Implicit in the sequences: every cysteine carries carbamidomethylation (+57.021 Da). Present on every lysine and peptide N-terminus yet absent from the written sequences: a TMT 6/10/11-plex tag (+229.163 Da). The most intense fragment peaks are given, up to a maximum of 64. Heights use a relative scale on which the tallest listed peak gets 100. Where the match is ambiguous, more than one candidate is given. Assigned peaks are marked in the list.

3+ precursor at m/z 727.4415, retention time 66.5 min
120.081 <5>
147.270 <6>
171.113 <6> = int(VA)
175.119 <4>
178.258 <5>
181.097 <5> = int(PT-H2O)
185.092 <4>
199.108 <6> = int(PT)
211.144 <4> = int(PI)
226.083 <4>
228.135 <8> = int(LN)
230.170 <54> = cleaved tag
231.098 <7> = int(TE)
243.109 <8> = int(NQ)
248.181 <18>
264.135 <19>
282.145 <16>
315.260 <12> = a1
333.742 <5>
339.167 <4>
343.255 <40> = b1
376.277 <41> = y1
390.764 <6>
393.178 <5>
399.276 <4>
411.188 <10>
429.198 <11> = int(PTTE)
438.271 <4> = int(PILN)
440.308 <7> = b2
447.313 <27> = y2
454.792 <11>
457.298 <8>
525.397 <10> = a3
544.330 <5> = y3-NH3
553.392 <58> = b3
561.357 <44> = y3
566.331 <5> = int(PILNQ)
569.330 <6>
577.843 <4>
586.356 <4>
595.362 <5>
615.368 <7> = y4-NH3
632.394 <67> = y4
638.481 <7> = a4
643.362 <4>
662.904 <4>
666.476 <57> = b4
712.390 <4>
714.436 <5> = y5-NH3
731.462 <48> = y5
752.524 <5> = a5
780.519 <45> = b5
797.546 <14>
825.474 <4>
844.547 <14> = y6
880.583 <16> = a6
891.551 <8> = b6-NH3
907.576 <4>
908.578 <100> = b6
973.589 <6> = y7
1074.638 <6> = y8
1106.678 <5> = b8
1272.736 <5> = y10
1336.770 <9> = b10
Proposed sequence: LPILNQPTTEIVANAK, 99%
PTMs: only the fixed ones
Molecular formula: C93[13C]8H172N22[15N]2O28
Calculated monoisotopic mass: 2179.2982 Da
Neutral mass: 2179.303 Da
Order not shown by the fragments: P7-T8

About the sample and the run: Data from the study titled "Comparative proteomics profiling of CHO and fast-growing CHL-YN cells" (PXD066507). The sample was sourced from Cricetulus griseus. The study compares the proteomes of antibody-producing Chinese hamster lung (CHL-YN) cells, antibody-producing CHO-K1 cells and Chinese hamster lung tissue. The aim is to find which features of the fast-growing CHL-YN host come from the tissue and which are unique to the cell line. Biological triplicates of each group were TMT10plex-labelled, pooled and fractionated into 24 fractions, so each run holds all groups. Conditions of this sample: tmt channels: CHO-K1-IgG cells, CHL-YN-IgG cells, lung tissue (triplicates); fraction: 24. The protein sample was treated with trypsin for digestion. Recorded with HCD fragmentation (instrument: Orbitrap Fusion Lumos).